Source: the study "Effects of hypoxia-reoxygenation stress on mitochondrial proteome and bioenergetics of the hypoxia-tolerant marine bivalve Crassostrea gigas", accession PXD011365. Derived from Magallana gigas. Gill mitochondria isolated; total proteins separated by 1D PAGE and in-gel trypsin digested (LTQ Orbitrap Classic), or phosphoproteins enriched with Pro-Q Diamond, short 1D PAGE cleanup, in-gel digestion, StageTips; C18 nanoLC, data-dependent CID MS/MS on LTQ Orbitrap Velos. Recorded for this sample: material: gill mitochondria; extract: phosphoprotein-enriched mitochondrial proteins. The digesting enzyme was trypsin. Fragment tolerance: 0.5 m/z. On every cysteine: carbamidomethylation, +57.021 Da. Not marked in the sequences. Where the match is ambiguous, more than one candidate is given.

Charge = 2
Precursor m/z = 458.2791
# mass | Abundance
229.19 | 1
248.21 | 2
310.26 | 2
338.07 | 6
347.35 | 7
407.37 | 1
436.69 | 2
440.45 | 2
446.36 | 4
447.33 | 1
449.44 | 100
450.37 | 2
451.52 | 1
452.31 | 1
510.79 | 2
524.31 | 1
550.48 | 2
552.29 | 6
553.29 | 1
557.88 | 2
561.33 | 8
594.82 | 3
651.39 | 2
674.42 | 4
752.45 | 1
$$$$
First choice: QLIDVVTK
Confidence: very high, 99%
Mods: none; Elemental formula: C41H74N10O13; Calculated mass: 914.5437 Da; Mass error: -0.0 ppm; Share of listed intensity explained: 80%; Bonds covered: 5 of 7; Stretches of unproven order: Q1-L2, T7-K8
Marked peaks:
449.44	prec-18^2
561.33	y(5)
347.35	y(3)
552.29	b(5)-17
446.36	y(4)
674.42	y(6)
248.21	y(2)
447.33	y(4)+i
553.29	b(5)-17+i